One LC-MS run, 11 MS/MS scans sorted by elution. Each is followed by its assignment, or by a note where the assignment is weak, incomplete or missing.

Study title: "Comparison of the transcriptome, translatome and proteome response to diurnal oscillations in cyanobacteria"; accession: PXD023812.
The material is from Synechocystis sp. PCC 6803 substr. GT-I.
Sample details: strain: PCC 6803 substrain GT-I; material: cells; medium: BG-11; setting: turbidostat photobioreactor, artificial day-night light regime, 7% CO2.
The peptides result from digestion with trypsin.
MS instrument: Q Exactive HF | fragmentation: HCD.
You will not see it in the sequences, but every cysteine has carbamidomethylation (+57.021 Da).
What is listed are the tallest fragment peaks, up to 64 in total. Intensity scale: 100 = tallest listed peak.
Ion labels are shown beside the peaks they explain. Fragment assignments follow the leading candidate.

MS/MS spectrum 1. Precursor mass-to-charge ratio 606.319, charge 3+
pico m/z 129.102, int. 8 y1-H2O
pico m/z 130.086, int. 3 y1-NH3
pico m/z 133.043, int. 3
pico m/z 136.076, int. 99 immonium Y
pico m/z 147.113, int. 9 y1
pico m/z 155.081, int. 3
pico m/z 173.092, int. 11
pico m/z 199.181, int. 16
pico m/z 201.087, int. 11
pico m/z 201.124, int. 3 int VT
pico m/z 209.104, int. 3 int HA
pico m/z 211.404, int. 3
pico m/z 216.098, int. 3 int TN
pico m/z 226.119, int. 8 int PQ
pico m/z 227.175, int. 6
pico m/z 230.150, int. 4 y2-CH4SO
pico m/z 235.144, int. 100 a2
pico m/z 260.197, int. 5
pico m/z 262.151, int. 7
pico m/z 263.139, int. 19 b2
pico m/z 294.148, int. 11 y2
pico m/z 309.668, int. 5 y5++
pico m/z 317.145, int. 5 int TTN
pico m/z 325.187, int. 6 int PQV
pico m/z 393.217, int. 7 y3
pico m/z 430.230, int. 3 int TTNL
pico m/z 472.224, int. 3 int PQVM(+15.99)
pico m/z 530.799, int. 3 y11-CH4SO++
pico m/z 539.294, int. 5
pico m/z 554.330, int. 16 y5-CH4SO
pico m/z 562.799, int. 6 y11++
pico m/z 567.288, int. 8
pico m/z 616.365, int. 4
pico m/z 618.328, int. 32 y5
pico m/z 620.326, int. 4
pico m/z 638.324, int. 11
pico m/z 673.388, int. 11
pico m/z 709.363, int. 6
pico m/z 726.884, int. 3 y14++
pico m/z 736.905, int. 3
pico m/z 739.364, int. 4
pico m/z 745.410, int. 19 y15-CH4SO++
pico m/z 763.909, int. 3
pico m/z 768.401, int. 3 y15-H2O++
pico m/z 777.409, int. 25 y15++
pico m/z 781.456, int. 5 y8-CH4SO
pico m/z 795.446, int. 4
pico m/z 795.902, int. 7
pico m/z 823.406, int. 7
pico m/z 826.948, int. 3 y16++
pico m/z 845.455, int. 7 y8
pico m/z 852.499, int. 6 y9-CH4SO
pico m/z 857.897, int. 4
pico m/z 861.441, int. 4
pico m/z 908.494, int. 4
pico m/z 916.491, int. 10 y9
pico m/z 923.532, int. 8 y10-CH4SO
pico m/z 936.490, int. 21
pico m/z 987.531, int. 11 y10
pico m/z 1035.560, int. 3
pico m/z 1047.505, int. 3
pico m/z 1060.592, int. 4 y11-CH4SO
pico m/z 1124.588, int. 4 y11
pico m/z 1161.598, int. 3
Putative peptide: YVTTNLHAAGGIPQVM(+15.99)K isolated at M+1
Reliability: confident
Modifications: oxidation on M16
Explained intensity: 72%
Taxon: Synechocystis sp.

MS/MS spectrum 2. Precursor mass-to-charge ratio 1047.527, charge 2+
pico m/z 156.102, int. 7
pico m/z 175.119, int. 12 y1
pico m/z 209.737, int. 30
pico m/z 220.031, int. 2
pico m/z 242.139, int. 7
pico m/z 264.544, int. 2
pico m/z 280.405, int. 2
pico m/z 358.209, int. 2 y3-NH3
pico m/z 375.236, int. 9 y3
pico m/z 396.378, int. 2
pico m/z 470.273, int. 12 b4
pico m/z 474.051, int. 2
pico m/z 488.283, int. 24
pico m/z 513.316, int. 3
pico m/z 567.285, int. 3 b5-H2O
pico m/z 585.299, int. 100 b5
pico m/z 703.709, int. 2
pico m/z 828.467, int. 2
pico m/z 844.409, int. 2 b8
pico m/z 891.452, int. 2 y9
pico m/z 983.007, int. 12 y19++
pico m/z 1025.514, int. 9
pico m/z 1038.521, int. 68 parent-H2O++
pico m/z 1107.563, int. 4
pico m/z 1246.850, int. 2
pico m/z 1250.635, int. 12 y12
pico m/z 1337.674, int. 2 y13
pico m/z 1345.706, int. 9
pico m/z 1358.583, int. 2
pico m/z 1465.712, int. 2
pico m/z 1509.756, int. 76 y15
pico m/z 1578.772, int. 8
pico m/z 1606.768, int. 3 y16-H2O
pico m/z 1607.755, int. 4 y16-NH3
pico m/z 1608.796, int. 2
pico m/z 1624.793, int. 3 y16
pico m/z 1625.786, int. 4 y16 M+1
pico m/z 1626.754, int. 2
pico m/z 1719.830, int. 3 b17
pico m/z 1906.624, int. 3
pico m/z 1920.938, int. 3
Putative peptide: ELARN(+0.98)TASPVYAGSTAESLR
Reliability: probable
Modifications: deamidation on N5
Explained intensity: 71%
Taxon: Synechocystis sp.

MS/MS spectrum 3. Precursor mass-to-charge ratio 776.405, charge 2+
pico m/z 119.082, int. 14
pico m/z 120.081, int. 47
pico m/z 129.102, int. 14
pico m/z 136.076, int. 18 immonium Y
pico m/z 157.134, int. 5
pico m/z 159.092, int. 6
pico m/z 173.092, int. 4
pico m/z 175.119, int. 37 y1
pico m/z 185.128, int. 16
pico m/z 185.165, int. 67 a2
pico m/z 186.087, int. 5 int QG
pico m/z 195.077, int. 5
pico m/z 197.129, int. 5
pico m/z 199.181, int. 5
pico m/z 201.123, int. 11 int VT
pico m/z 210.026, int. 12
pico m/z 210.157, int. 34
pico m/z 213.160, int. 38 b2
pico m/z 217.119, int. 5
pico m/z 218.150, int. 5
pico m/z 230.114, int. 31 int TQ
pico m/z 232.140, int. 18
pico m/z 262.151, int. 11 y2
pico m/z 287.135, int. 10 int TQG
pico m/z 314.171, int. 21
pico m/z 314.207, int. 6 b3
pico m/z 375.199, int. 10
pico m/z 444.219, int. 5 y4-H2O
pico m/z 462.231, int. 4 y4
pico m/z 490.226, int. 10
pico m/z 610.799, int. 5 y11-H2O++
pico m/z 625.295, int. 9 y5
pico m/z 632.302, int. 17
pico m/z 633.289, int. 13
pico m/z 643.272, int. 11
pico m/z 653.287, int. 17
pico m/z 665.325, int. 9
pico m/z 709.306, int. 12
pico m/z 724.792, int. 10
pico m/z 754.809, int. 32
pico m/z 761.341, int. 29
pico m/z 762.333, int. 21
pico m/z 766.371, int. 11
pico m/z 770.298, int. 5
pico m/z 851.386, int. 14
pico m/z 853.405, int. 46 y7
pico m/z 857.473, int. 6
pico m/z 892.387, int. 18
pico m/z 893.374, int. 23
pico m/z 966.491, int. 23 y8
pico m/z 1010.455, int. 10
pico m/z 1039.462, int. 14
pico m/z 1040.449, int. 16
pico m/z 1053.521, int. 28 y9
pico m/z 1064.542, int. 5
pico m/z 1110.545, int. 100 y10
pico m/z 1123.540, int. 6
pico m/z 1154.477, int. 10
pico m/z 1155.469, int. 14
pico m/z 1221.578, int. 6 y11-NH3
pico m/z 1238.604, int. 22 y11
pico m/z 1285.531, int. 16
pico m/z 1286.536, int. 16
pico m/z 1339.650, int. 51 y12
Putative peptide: LVTQGSLS(+27.99)LYAESR
Reliability: unlikely
Next best: LVTQGSLSLYAES(+27.99)R [unlikely]
The peaks do not settle the modification site.

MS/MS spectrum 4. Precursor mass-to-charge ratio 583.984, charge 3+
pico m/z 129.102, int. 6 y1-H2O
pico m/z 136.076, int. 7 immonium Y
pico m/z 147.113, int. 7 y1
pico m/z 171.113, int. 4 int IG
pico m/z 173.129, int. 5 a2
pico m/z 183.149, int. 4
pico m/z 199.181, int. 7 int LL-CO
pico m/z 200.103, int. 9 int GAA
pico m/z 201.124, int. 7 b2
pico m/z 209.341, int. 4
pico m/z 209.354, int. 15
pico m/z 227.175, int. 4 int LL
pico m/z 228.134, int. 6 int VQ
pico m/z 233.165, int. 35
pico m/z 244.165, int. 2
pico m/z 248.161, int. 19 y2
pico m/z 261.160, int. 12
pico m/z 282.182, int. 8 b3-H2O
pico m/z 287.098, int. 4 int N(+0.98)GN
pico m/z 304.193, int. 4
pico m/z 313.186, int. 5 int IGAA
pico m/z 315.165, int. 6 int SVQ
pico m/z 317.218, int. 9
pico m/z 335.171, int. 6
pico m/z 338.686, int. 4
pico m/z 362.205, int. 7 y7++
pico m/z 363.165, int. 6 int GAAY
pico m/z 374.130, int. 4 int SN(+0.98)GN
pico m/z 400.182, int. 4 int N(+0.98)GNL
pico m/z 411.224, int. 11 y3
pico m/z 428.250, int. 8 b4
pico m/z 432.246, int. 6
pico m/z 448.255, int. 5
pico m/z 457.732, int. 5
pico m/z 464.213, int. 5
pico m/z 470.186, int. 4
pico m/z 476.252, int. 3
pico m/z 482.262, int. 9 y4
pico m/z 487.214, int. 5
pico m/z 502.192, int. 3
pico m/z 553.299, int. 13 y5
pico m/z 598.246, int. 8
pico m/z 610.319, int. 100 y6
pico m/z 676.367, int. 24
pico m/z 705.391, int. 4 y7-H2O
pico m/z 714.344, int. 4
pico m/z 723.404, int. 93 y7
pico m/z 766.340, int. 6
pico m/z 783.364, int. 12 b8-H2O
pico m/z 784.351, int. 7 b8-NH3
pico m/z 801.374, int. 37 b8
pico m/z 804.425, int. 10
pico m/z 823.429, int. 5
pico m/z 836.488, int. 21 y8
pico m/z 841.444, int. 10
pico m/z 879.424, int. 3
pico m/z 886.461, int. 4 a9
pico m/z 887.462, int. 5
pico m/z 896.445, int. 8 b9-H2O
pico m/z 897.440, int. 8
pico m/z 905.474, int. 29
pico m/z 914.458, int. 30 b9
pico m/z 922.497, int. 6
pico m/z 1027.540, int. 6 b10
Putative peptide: ISVQSN(+0.98)GNLLIGAAYTK
Reliability: likely
Next best: ISVQSNGN(+0.98)LLIGAAYTK [unlikely]
The peaks do not settle the modification site.
Taxon: Synechocystis sp.

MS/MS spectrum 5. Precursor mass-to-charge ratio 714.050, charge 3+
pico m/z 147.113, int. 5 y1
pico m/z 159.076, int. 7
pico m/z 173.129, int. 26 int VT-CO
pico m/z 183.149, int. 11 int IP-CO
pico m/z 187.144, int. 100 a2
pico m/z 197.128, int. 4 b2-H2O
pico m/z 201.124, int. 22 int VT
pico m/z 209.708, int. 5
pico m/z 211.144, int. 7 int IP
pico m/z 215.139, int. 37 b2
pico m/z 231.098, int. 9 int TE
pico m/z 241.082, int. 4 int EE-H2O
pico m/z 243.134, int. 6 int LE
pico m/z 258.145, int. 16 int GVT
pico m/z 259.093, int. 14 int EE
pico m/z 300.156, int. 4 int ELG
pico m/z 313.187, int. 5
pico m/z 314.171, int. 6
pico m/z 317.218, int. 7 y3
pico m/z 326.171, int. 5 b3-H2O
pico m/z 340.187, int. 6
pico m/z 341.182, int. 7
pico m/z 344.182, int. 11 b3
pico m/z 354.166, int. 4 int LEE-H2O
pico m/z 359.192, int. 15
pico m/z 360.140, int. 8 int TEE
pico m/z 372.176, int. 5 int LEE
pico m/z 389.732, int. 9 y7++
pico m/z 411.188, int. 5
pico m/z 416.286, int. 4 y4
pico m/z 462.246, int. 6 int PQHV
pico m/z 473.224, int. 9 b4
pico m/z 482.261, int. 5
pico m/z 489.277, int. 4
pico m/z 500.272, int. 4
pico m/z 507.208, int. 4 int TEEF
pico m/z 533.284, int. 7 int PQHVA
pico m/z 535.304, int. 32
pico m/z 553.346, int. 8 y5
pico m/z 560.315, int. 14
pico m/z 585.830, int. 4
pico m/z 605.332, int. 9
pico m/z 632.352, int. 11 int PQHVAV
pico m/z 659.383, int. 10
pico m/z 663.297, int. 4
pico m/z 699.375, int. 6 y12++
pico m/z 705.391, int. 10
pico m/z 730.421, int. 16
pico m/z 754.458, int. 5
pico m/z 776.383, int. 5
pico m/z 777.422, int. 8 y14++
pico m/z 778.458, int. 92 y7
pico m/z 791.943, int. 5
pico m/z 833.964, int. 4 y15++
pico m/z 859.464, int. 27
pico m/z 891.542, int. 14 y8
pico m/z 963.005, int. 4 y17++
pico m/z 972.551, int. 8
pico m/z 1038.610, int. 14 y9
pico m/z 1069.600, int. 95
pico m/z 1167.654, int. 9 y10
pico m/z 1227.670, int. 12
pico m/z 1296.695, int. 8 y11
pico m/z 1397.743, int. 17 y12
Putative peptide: TLEELGVTEEFIPQHVAVK isolated at M+1
Reliability: confident
Modifications: none
Explained intensity: 62%
Taxon: Synechocystis sp.

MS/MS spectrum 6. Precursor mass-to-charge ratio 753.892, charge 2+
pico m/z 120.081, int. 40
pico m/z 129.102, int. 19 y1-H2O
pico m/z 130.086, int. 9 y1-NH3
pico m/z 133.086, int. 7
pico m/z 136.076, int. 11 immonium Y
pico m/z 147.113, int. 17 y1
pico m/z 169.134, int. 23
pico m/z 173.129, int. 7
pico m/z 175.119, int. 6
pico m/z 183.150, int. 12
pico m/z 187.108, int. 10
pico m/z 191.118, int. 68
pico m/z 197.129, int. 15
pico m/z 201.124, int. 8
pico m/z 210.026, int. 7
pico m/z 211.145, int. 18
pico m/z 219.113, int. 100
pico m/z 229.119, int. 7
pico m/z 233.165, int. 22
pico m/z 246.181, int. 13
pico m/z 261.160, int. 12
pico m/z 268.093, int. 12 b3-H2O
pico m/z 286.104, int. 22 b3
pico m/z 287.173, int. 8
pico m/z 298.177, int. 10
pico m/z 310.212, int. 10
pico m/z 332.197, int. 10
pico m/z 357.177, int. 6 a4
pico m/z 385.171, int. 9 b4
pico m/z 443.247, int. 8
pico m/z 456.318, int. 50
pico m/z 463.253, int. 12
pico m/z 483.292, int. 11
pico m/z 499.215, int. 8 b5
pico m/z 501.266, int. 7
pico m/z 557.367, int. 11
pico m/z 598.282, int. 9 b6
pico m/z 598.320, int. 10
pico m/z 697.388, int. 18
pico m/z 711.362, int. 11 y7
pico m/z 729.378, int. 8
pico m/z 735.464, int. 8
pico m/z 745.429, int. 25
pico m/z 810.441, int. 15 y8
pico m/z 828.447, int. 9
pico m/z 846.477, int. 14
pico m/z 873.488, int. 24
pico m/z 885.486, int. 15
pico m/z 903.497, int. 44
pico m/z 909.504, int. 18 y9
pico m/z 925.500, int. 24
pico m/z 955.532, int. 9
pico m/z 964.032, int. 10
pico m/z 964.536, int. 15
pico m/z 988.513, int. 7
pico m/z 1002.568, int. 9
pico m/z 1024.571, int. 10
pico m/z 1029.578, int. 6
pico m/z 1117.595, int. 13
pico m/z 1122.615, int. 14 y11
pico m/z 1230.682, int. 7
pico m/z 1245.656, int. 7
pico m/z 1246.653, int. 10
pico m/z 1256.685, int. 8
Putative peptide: (+26.02)-DSGVNVVVGLYSGSK
Reliability: probable
Modifications: an acetaldehyde adduct on the N-terminus
Explained intensity: 18%
Taxon: Synechocystis sp.

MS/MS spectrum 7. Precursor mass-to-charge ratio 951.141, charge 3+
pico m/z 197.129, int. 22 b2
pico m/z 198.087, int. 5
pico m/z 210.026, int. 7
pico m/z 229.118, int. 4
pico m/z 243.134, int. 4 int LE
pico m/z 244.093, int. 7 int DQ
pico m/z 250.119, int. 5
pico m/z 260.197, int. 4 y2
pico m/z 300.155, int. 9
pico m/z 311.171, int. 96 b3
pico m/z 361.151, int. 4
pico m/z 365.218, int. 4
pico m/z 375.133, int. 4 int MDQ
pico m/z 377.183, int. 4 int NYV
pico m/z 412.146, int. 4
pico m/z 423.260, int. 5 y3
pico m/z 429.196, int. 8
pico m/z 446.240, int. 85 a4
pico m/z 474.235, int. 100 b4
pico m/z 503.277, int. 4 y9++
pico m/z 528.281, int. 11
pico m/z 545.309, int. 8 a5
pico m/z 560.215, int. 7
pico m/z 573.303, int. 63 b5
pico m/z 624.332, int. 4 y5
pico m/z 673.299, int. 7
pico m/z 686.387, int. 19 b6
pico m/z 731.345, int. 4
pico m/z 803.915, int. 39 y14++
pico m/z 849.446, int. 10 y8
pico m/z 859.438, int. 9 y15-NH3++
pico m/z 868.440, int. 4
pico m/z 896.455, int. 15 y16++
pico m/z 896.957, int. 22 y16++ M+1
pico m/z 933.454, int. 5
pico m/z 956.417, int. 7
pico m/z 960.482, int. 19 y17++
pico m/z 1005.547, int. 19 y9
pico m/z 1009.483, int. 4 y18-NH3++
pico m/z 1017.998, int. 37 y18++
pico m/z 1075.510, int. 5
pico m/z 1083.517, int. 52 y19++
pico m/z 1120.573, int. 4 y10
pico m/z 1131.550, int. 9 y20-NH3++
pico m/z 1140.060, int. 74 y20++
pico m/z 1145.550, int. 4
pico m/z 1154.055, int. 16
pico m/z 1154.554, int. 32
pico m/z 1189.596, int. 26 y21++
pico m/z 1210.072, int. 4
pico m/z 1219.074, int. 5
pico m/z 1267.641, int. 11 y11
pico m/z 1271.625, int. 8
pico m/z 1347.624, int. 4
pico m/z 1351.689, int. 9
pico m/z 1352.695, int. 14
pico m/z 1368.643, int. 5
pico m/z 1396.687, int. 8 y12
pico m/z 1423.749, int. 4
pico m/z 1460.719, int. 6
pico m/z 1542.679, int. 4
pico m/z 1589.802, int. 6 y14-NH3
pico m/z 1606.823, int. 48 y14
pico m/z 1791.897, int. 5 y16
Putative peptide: (+26.02)-LGNYVLMDQGQPLEFDRPGASNYLK
Reliability: probable
Modifications: an acetaldehyde adduct on the N-terminus
Explained intensity: 80%
Taxon: Synechocystis sp.

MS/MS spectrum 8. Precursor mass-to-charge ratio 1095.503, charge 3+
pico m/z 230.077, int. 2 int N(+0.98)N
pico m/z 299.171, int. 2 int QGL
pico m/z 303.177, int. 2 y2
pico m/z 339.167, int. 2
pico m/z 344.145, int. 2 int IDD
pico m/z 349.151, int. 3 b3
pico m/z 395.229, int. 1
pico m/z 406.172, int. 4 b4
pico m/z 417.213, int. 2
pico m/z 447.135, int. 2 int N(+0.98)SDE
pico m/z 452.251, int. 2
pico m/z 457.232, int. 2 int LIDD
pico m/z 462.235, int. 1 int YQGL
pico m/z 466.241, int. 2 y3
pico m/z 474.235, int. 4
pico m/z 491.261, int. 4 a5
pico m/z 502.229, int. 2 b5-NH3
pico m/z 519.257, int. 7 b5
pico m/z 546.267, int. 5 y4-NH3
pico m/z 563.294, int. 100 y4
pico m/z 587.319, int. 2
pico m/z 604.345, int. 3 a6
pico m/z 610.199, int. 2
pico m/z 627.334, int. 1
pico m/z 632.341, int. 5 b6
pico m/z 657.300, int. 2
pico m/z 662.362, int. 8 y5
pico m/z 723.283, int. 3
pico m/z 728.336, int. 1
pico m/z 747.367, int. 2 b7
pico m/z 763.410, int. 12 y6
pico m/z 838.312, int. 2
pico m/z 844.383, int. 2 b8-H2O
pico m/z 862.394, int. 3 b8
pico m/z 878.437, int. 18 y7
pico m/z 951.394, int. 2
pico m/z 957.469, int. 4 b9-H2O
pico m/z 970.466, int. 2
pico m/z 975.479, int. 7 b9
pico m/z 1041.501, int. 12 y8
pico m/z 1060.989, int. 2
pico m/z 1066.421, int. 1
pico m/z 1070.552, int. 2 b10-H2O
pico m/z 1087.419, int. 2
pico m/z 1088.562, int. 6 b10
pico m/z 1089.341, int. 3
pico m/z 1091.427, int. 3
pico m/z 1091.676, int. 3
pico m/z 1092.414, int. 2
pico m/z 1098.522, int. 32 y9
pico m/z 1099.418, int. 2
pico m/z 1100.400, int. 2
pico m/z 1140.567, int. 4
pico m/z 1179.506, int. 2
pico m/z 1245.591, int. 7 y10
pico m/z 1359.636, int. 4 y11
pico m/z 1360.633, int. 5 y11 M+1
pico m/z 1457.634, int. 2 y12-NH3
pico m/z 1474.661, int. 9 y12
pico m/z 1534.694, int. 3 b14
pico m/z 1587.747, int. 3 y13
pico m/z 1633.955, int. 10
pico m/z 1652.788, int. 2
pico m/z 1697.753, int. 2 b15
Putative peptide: GYQGLIDDLLN(+0.98)SDEYLN(+0.98)NFGYDTVPYQR
Reliability: likely
Next best: GYQGLIDDLLN(+0.98)SDEYLNN(+0.98)FGYDTVPYQR [unlikely]
The peaks do not settle the modification site.
Taxon: Synechocystis sp.

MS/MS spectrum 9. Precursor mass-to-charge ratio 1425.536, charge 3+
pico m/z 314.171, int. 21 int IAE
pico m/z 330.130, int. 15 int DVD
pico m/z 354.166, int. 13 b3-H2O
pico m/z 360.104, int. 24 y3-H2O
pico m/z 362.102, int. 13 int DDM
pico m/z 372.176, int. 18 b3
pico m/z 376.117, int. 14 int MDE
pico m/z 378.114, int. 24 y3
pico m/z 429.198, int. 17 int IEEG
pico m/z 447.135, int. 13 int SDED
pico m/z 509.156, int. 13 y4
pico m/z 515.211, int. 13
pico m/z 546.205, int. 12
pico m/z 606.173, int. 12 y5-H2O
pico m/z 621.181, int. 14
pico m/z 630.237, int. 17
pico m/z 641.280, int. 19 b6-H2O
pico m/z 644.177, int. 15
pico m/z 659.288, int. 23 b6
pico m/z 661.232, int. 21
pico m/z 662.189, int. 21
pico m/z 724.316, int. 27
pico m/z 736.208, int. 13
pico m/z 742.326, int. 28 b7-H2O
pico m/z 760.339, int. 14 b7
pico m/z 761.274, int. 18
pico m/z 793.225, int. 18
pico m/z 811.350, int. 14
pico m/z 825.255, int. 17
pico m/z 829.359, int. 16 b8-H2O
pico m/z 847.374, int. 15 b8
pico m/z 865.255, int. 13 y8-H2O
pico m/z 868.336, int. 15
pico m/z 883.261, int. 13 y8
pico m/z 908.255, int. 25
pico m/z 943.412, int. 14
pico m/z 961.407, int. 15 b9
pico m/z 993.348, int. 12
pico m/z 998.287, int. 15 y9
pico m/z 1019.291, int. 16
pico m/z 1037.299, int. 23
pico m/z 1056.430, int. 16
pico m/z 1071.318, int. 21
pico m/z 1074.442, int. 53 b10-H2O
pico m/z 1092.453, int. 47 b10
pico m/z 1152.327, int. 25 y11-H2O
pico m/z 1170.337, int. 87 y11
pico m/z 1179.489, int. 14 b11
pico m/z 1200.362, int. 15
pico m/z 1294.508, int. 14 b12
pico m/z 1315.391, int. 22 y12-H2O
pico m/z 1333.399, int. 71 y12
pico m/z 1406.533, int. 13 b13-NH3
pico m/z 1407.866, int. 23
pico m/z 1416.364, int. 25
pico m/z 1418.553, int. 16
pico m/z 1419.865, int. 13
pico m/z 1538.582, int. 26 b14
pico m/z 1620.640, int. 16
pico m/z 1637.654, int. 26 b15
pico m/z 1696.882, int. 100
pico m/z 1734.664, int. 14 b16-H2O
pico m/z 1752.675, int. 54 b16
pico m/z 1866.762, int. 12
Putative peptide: EIEEGTTSNMSDEDVDIAELMDGDDNLYGDDGSDDMDED isolated at M+3
Reliability: probable
Modifications: none
Explained intensity: 59%
Taxon: Synechocystis sp.

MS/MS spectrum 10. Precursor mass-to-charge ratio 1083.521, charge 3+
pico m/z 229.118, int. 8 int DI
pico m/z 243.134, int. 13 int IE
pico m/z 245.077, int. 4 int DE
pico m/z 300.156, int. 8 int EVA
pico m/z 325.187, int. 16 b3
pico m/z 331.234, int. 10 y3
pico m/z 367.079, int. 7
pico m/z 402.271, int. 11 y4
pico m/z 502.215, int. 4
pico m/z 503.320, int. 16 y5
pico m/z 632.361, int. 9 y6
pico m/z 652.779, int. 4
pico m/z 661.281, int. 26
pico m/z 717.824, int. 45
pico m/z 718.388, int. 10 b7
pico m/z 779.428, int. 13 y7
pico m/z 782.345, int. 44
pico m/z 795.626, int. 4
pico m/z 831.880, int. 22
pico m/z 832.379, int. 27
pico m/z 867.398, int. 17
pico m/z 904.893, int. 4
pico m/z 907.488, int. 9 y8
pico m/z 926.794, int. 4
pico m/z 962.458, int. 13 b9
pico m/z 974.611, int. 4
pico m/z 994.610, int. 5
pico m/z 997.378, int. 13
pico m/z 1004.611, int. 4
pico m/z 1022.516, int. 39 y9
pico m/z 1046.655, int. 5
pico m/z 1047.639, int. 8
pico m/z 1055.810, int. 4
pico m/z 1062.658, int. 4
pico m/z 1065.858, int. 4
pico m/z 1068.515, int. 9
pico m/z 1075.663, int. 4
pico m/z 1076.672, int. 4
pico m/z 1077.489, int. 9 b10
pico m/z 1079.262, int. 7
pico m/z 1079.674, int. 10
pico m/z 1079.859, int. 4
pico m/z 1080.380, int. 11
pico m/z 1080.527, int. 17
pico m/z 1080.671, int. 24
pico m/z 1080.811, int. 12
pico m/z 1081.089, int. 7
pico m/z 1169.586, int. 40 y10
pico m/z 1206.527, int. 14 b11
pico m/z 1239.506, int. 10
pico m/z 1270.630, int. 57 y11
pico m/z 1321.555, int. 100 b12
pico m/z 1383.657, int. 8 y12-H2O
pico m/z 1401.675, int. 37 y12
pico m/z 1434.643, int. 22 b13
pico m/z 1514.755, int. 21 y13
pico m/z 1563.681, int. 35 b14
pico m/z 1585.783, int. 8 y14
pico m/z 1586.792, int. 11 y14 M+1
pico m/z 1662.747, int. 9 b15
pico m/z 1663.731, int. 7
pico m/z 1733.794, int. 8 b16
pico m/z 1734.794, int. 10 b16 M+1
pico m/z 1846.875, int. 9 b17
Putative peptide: LPNPPAQDEDEDIEVALMTFDQFETAIAK isolated at M+1
Reliability: likely
Next best: PLNPPAQDEDEDIEVALMTFDQFETAIAK isolated at M+1 [unlikely]
These differ by one swap of neighbours.

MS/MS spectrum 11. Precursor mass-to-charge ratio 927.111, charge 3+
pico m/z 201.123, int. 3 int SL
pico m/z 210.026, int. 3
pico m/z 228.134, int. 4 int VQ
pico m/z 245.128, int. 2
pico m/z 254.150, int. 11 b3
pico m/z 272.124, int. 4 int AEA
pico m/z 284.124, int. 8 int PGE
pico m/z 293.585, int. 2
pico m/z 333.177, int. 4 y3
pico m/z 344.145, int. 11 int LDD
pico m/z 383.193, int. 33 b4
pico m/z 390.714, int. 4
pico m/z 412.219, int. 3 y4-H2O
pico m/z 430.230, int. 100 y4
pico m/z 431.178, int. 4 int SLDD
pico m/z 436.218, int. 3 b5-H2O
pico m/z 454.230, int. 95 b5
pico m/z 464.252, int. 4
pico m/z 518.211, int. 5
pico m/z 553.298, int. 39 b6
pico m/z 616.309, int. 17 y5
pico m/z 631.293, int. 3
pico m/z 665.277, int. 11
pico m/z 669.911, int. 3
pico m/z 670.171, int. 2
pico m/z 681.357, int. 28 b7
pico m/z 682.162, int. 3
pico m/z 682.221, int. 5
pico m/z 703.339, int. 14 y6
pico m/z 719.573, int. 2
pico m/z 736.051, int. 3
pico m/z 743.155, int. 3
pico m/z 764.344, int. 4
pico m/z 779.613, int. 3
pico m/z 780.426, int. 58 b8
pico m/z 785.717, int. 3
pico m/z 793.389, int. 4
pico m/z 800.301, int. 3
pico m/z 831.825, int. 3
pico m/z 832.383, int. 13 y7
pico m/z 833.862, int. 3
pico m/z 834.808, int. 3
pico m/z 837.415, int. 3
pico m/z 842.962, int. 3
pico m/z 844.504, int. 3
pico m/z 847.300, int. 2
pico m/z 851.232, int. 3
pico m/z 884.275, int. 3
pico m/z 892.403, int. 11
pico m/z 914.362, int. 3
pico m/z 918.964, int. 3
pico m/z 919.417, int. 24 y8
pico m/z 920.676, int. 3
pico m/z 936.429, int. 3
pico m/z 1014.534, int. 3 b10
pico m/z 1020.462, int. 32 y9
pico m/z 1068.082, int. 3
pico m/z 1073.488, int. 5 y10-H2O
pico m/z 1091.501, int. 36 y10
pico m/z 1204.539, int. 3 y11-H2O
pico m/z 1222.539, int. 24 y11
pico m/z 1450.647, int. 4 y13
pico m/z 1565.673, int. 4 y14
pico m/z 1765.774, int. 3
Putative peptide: (+26.02)-VGAEAVQVFSSLDDLMATSESWPGEK
Reliability: probable
Modifications: an acetaldehyde adduct on the N-terminus
Explained intensity: 82%
Taxon: Synechocystis sp.